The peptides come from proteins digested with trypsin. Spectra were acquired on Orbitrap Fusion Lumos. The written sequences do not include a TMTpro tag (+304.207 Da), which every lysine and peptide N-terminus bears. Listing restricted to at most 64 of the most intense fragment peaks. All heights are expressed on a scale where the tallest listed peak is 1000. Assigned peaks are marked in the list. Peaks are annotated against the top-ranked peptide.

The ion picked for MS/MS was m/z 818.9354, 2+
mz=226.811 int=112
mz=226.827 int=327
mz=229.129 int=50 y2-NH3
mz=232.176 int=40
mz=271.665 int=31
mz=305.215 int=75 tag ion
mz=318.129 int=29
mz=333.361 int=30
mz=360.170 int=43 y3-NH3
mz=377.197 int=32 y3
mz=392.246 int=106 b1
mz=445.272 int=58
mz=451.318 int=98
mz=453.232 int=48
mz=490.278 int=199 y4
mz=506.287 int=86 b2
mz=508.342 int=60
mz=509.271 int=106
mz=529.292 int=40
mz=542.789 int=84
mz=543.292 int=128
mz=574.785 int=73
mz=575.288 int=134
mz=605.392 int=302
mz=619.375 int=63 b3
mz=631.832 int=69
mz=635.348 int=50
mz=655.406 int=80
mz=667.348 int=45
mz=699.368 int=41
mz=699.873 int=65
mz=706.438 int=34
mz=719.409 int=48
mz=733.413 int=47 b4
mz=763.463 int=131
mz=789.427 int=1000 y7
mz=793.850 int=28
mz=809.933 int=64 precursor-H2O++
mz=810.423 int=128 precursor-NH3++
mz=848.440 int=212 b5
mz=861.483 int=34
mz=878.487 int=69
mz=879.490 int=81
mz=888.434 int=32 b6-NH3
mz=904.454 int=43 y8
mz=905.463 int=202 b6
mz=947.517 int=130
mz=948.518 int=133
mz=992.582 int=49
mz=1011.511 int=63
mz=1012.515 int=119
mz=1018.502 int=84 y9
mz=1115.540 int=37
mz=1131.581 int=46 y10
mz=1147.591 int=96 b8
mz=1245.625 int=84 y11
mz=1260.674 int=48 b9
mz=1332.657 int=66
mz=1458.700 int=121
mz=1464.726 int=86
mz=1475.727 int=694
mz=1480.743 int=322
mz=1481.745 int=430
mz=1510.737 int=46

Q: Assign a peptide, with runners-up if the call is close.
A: SNLNDGIELMAR
Certainty: 99%

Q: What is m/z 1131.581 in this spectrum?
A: The signal at m/z 1131.581 is annotated y10: the last 10 residues (LNDGIELMAR), charge 1+.